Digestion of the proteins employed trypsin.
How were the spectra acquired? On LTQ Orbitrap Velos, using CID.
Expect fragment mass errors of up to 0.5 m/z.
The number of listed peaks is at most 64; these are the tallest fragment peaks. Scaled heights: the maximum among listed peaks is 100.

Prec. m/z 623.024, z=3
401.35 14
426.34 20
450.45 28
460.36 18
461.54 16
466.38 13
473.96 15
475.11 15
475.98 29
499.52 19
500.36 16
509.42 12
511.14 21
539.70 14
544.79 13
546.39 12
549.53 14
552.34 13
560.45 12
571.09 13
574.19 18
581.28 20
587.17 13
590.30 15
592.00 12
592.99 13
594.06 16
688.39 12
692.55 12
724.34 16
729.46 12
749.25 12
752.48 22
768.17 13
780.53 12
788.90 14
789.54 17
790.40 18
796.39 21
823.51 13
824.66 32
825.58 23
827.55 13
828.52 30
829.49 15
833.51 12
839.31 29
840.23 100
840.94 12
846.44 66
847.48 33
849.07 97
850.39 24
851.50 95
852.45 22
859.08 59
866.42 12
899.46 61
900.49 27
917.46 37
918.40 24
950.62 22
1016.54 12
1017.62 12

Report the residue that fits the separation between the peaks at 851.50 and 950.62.
Here the gap is 99.12, a match for valine (V) with its residue mass of 99.07.

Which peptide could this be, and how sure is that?
AVSFK(+4.03)SQVVAGTNYFIK(+4.03) - 0.99

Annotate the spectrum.
mz,ion
688.39,y5
789.54,y6 +T
846.44,y7 +G
917.46,y8 +A
1016.54,y9 +V
849.07,y15++
752.48,b7
851.50,b8 +V
426.34,b8++
950.62,b9 +V
475.98,b9++
590.30,b12++ +AGT
859.08,b16++
833.51,b8-H2O
847.48,y7 13C
852.45,b8 13C
918.40,y8 13C

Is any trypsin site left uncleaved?
None.

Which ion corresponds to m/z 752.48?
Peak m/z 752.48 -> b7: the first 7 residues (AVSFKSQ), charge 1+.